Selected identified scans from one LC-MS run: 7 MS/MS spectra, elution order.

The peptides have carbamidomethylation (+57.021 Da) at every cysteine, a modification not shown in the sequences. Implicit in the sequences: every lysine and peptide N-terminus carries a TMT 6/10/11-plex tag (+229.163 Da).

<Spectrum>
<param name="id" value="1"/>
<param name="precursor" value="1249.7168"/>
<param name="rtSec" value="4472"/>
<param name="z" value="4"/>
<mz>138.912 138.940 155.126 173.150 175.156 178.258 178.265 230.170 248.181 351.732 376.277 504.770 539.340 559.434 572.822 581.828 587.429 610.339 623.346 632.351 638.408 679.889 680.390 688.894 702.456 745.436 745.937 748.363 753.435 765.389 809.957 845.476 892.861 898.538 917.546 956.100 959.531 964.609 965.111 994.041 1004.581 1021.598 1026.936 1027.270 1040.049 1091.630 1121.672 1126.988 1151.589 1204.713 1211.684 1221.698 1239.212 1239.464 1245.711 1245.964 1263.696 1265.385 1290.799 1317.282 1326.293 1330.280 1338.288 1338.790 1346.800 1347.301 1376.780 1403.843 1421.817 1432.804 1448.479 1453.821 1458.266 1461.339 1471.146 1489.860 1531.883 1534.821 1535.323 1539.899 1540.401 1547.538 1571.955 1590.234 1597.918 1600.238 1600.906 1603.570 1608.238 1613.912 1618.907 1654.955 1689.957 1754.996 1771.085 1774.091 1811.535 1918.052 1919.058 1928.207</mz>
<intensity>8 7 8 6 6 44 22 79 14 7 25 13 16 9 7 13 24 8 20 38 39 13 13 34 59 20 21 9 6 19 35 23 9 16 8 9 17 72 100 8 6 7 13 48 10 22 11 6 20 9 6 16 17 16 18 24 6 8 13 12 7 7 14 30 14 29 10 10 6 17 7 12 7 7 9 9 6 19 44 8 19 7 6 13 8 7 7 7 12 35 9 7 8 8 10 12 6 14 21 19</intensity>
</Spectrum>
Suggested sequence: KDGSASGTTLLEALDCILPPTRPTDKPLRLPLQDVYK [0.99]
Molecular formula: C212[13C]16H380N52[15N]4O65S
Monoisotopic mass: 4994.8290 Da
Mass error: +1.8 ppm
Matched intensity: 61%
Ions assigned: 230.170 (whole tag), 351.732 (b2^2), 376.277 (y1), 539.340 (y2), 559.434 (a1), 572.822 (b8-H2O^2), 581.828 (b8^2), 587.429 (b1), 623.346 (b9-H2O^2), 632.351 (b9^2), 638.408 (y3), 679.889 (b10-H2O^2), 680.390 (b10-H2O^2 M+1), 688.894 (b10^2), 702.456 (b2), 745.436 (b11^2), 745.937 (b11^2 M+1), 753.435 (y4), 809.957 (b12^2), 845.476 (b13^2), 917.546 (b5), 956.100 (y12-NH3^2), 959.531 (b15^2), 964.609 (y12^2), 965.111 (y12^2 M+1), 1004.581 (b6), 1026.936 (y22^3), 1091.630 (y7), 1204.713 (y8), 1263.696 (b9), 1338.288 (y19-NH3^2), 1338.790 (y19-NH3^2 M+1), 1346.800 (y19^2), 1347.301 (y19^2 M+1), 1376.780 (b10), 1489.860 (b11), 1534.821 (b25^2), 1535.323 (b25^2 M+1), 1539.899 (y22^2), 1540.401 (y22^2 M+1), 1600.906 (b12-H2O), 1618.907 (b12), 1689.957 (b13), 1918.052 (b15), 1919.058 (b15 M+1), 1928.207 (y12)

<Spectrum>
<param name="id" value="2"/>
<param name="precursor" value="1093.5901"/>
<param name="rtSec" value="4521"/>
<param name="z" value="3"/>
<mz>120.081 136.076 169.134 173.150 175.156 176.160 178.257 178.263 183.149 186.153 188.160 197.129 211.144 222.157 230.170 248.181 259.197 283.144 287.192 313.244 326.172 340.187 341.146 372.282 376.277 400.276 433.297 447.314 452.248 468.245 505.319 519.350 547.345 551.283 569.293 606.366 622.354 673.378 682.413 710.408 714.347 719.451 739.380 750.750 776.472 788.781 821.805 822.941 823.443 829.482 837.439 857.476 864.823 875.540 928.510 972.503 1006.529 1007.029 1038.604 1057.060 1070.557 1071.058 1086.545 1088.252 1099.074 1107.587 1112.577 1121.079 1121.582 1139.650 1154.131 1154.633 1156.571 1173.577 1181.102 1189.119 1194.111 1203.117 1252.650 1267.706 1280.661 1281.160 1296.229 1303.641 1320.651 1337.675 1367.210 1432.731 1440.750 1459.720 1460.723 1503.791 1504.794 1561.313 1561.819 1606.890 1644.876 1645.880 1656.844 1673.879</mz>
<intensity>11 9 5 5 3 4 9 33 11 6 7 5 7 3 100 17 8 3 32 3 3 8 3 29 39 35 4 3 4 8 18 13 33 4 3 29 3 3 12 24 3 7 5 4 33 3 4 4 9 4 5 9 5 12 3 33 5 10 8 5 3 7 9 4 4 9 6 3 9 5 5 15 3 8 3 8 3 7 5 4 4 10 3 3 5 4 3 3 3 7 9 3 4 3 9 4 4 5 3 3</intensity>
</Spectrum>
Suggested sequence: GLFYFDNSFRPVPLEQTYVGITEK [0.99]
Molecular formula: C149[13C]8H234N32[15N]2O42
Monoisotopic mass: 3277.7429 Da
Mass error: +1.7 ppm
Matched intensity: 69%
Ions assigned: 120.081 (immonium F), 136.076 (immonium Y), 169.134 (internal-PV-CO), 183.149 (internal-PL-CO), 197.129 (internal-PV), 211.144 (internal-PL), 230.170 (whole tag), 259.197 (a1), 287.192 (b1), 340.187 (internal-PLE), 372.282 (a2), 376.277 (y1), 400.276 (b2), 468.245 (internal-PLEQ), 505.319 (y2), 519.350 (a3), 547.345 (b3), 569.293 (internal-PLEQT), 606.366 (y3), 682.413 (a4), 710.408 (b4), 719.451 (y4), 776.472 (y5), 829.482 (a5), 857.476 (b5), 875.540 (y6), 972.503 (b6), 1006.529 (b15^2), 1007.029 (b15^2 M+1), 1038.604 (y7), 1070.557 (b16^2), 1071.058 (b16^2 M+1), 1086.545 (b7), 1112.577 (b17-NH3^2), 1121.079 (b17^2), 1139.650 (y8), 1154.131 (y18^2), 1173.577 (b8), 1267.706 (y9), 1280.661 (b20^2), 1281.160 (b20^2 M+1), 1320.651 (b9), 1459.720 (b10-NH3), 1460.723 (b10-NH3 M+1), 1606.890 (y12)

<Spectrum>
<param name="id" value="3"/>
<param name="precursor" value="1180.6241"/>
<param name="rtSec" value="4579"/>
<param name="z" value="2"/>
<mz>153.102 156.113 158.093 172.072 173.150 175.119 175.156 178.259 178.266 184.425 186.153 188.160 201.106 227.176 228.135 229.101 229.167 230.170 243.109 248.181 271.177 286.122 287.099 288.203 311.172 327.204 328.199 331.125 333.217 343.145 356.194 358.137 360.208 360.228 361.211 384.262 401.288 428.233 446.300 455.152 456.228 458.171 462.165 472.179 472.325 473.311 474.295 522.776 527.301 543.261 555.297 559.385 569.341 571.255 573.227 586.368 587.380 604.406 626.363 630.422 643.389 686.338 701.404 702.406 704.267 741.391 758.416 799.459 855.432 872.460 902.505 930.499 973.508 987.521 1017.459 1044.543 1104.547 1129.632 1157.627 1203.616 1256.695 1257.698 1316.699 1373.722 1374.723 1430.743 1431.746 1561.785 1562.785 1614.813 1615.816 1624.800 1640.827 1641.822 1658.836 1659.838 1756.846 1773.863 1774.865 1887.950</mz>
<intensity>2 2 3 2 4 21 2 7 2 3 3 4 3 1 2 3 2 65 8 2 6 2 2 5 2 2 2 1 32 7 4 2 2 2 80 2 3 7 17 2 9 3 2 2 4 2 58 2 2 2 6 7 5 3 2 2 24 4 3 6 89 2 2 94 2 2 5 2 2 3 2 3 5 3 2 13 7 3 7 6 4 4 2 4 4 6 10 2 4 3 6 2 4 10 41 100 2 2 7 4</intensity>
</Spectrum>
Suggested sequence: MLLDPMGGIVMTNDGNAILR [0.99]
Molecular formula: C98[13C]4H175N26[15N]O30S3
Monoisotopic mass: 2359.2265 Da
Mass error: +3.0 ppm
Matched intensity: 78%
Protein match: T-complex protein 1 subunit gamma (Cct3, G3HG83)
Protein's organism: Cricetulus griseus
Ions assigned: 158.093 (y1-NH3), 172.072 (internal-GN), 175.119 (y1), 201.106 (internal-PM-CO), 227.176 (internal-LL), 228.135 (internal-GGI), 229.101 (internal-PM), 230.170 (whole tag), 243.109 (internal-GNA), 271.177 (y2-NH3), 286.122 (internal-PMG), 287.099 (internal-NDG), 288.203 (y2), 327.204 (internal-GGIV), 331.125 (internal-TND), 333.217 (a1), 343.145 (internal-PMGG), 356.194 (internal-GNAI), 358.137 (internal-DGNA), 361.211 (b1), 384.262 (y3-NH3), 401.288 (y3), 446.300 (a2), 456.228 (internal-PMGGI), 462.165 (internal-MTND), 472.325 (y4), 474.295 (b2), 555.297 (internal-PMGGIV), 559.385 (a3), 569.341 (y5-NH3), 586.368 (y5), 587.380 (b3), 626.363 (y6-NH3), 643.389 (y6), 702.406 (b4), 741.391 (y7-NH3), 758.416 (y7), 799.459 (b5), 855.432 (y8-NH3), 872.460 (y8), 902.505 (a6), 930.499 (b6), 973.508 (y9), 987.521 (b7), 1044.543 (b8), 1104.547 (y10), 1129.632 (a9), 1157.627 (b9), 1203.616 (y11), 1256.695 (b10), 1257.698 (b10 M+1), 1316.699 (y12), 1373.722 (y13), 1374.723 (y13 M+1), 1430.743 (y14), 1431.746 (y14 M+1), 1561.785 (y15), 1640.827 (y16-H2O), 1641.822 (y16-NH3), 1658.836 (y16), 1773.863 (y17), 1774.865 (b15)

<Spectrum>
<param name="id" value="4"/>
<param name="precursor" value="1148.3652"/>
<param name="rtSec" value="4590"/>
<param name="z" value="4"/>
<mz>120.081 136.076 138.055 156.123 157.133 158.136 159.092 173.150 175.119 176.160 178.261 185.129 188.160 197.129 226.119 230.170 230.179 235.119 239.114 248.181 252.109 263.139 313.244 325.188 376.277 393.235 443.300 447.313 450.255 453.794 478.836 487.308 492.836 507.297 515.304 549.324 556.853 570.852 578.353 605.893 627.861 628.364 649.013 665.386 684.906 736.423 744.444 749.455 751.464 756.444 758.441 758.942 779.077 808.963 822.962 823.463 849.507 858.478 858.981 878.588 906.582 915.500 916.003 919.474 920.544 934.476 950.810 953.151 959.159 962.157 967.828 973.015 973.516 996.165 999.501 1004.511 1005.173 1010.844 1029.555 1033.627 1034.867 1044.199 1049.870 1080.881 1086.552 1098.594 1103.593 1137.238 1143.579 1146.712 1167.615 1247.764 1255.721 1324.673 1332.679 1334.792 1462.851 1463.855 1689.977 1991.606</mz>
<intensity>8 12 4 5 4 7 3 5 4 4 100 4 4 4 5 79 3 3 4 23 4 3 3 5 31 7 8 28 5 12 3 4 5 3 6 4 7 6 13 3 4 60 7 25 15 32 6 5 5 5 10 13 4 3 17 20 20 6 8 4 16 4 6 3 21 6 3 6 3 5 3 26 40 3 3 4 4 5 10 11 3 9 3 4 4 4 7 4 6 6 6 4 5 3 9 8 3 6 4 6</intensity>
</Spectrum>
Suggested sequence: YGVKPHDIFEANDLFENTNHTQVQSTLLALASMAK [0.99]
Molecular formula: C197[13C]12H328N49[15N]3O61S
Monoisotopic mass: 4589.4197 Da
Mass error: +2.6 ppm
Matched intensity: 64%
Ions assigned: 120.081 (immonium F), 136.076 (immonium Y), 157.133 (internal-LA-CO), 185.129 (internal-LA), 230.170 (whole tag), 235.119 (internal-PH), 239.114 (internal-HT), 252.109 (internal-NH), 376.277 (y1), 393.235 (b1), 447.313 (y2), 450.255 (b2), 453.794 (b4^2), 549.324 (b3), 570.852 (b6^2), 578.353 (y3), 628.364 (b7^2), 649.013 (b13^3), 665.386 (y4), 684.906 (b8^2), 736.423 (y5), 758.441 (b9^2), 758.942 (b9^2 M+1), 822.962 (b10^2), 823.463 (b10^2 M+1), 849.507 (y6), 858.478 (b11^2), 858.981 (b11^2 M+1), 878.588 (a4), 906.582 (b4), 915.500 (b12^2), 916.003 (b12^2 M+1), 920.544 (y7), 959.159 (y24^3), 967.828 (b21^3), 973.015 (b13^2), 973.516 (b13^2 M+1), 1029.555 (b14^2), 1033.627 (y8), 1146.712 (y9), 1167.615 (b16^2), 1247.764 (y10), 1255.721 (b7), 1334.792 (y11), 1462.851 (y12), 1689.977 (y14)

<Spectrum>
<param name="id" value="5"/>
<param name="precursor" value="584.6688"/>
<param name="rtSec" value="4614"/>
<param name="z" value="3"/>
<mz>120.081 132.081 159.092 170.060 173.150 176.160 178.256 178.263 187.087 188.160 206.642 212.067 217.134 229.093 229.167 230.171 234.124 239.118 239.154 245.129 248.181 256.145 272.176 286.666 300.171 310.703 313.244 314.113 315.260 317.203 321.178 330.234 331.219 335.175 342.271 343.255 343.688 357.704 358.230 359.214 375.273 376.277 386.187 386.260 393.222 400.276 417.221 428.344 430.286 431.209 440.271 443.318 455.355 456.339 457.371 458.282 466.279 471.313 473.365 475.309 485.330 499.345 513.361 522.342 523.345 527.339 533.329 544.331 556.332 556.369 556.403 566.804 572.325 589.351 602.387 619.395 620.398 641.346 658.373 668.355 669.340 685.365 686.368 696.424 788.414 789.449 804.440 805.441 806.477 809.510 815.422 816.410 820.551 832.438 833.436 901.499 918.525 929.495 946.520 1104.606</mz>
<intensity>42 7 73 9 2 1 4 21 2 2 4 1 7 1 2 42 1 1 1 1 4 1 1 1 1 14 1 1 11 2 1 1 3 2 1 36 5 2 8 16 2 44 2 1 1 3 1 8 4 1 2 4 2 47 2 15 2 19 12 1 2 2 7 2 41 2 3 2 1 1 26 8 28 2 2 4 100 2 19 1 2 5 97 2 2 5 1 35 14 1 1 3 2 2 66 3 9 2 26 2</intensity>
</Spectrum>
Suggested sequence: EVNNFLWPFK [0.99]
Molecular formula: C80[13C]8H128N16[15N]2O19
Monoisotopic mass: 1750.9812 Da
Mass error: +1.9 ppm
Matched intensity: 69%
Ions assigned: 120.081 (immonium F), 159.092 (immonium W), 217.134 (internal-PF-CO), 229.093 (internal-NN), 230.171 (whole tag), 245.129 (internal-PF), 272.176 (internal-LW-CO), 300.171 (internal-LW), 310.703 (y3^2), 331.219 (a1), 359.214 (b1), 376.277 (y1), 430.286 (a2), 431.209 (internal-WPF), 440.271 (b2-H2O), 458.282 (b2), 523.345 (y2), 544.331 (a3), 572.325 (b3), 602.387 (y3-H2O), 620.398 (y3), 658.373 (a4), 668.355 (b4-H2O), 669.340 (b4-NH3), 686.368 (b4), 789.449 (y4-NH3), 805.441 (a5), 806.477 (y4), 815.422 (b5-H2O), 816.410 (b5-NH3), 833.436 (b5), 918.525 (a6), 929.495 (b6-NH3), 946.520 (b6)

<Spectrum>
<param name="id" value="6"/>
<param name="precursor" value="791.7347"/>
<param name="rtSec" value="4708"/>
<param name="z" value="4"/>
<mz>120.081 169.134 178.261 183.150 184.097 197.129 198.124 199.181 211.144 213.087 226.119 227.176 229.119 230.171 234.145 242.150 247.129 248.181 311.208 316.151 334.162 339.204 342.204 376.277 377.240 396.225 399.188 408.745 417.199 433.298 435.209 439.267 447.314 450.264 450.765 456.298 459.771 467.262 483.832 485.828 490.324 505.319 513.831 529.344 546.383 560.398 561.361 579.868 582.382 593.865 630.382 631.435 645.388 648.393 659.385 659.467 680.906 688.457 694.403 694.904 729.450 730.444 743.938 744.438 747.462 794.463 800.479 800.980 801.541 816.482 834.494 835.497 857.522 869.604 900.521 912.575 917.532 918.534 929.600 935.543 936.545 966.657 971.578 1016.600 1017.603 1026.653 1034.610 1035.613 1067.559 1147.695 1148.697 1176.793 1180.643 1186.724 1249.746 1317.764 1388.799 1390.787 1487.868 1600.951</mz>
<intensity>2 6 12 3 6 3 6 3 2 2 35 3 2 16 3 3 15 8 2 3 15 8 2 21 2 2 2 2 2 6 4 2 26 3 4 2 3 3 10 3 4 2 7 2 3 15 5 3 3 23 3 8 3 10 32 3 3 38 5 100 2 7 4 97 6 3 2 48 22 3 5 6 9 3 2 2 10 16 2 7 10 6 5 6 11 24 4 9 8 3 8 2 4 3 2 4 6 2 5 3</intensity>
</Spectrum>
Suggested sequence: VKGQVSEMAVLLIDPVPQIGALAK [0.99]
Molecular formula: C136[13C]12H254N31[15N]3O38S
Monoisotopic mass: 3162.9023 Da
Mass error: +2.3 ppm
Matched intensity: 66%
Protein match: Condensin complex subunit 1 (Ncapd2, A0A9J7GFE8)
Protein's organism: Cricetulus griseus
Ions assigned: 169.134 (internal-PV-CO), 197.129 (internal-PV), 198.124 (internal-PQ-CO), 199.181 (internal-LL-CO), 213.087 (internal-DP), 226.119 (internal-PQ), 227.176 (internal-LL), 229.119 (internal-ID), 230.171 (whole tag), 242.150 (internal-QI), 316.151 (internal-VSE), 339.204 (internal-PQI), 342.204 (internal-LID), 376.277 (y1), 396.225 (internal-PQIG), 447.314 (y2), 467.262 (internal-PQIGA), 485.828 (b5^2), 505.319 (y8-NH3^2), 513.831 (y8^2), 529.344 (b6^2), 560.398 (y3), 593.865 (b7^2), 631.435 (y4), 659.385 (b8^2), 688.457 (y5), 694.904 (b9^2), 744.438 (b10^2), 800.980 (b11^2), 801.541 (y6), 857.522 (b12^2), 912.575 (y7-NH3), 929.600 (y7), 971.578 (b14^2), 1026.653 (y8), 1186.724 (b7), 1317.764 (b8), 1388.799 (b9), 1487.868 (b10), 1600.951 (b11)

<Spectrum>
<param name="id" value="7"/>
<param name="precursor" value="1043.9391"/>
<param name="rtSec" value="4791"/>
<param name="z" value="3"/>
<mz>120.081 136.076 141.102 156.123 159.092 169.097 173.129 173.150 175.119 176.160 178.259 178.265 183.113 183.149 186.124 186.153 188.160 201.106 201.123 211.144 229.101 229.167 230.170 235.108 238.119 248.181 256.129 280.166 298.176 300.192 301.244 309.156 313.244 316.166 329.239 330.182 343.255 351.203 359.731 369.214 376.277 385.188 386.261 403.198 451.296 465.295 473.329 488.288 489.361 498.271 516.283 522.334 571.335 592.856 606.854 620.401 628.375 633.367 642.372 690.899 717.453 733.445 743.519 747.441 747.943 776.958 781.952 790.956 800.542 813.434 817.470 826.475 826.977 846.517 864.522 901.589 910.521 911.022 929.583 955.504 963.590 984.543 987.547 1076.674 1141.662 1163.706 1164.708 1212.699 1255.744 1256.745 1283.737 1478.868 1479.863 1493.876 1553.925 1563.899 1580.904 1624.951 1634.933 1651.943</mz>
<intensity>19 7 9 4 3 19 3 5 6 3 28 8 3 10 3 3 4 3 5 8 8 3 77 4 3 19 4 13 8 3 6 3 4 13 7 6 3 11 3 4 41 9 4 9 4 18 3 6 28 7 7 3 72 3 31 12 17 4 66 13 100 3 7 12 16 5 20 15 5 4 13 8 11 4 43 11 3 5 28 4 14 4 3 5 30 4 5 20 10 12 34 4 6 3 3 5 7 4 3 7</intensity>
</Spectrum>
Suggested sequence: VGKGEPDAAPLSAPAFSLVFPMLK [0.99]
Molecular formula: C138[13C]12H240N29[15N]3O37S
Monoisotopic mass: 3128.7917 Da
Mass error: +1.2 ppm
Matched intensity: 81%
Ions assigned: 120.081 (immonium F), 141.102 (internal-AP-CO), 169.097 (internal-AP), 173.129 (internal-LS-CO), 183.113 (internal-LS-H2O), 183.149 (internal-PL-CO), 201.106 (internal-PM-CO), 201.123 (internal-LS), 211.144 (internal-PL), 229.101 (internal-PM), 230.170 (whole tag), 235.108 (internal-FS), 238.119 (internal-SAP-H2O), 256.129 (internal-SAP), 280.166 (internal-PLS-H2O), 298.176 (internal-PLS), 300.192 (internal-SLV), 301.244 (a1), 316.166 (internal-PAF), 329.239 (b1), 369.214 (internal-APLS), 376.277 (y1), 386.261 (b2), 403.198 (internal-PAFS), 465.295 (b5^2), 489.361 (y2), 516.283 (internal-PAFSL), 571.335 (b7^2), 606.854 (b8^2), 620.401 (y3), 633.367 (b9-H2O^2), 642.372 (b9^2), 690.899 (b10^2), 717.453 (y4), 743.519 (b3), 747.441 (b11^2), 747.943 (b11^2 M+1), 781.952 (b12-H2O^2), 790.956 (b12^2), 800.542 (b4), 817.470 (b13-H2O^2), 826.475 (b13^2), 826.977 (b13^2 M+1), 864.522 (y5), 901.589 (a5), 910.521 (b15^2), 911.022 (b15^2 M+1), 929.583 (b5), 963.590 (y6), 1076.674 (y7), 1141.662 (b7), 1163.706 (y8), 1164.708 (y8 M+1), 1212.699 (b8), 1255.744 (a9), 1256.745 (a9 M+1), 1283.737 (b9), 1478.868 (y11), 1493.876 (b11), 1580.904 (b12), 1651.943 (b13)

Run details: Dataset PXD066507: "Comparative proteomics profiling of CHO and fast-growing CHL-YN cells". The sample is from Cricetulus griseus. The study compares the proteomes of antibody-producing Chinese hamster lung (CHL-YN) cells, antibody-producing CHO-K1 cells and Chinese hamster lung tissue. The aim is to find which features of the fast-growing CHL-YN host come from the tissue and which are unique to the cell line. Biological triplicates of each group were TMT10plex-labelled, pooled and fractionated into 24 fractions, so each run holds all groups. RIPA lysis, DTT/iodoacetamide, SP3 cleanup, on-bead trypsin digestion, TMT10plex labelling, pooling, basic reversed-phase fractionation into 24 fractions; nanoLC C18 90 min gradient, Orbitrap Fusion Lumos, data-dependent top-15 HCD MS2. Sample conditions: tmt channels: CHO-K1-IgG cells, CHL-YN-IgG cells, lung tissue (triplicates); fraction: 24. The sample was digested using trypsin. Data were collected with HCD fragmentation on Orbitrap Fusion Lumos.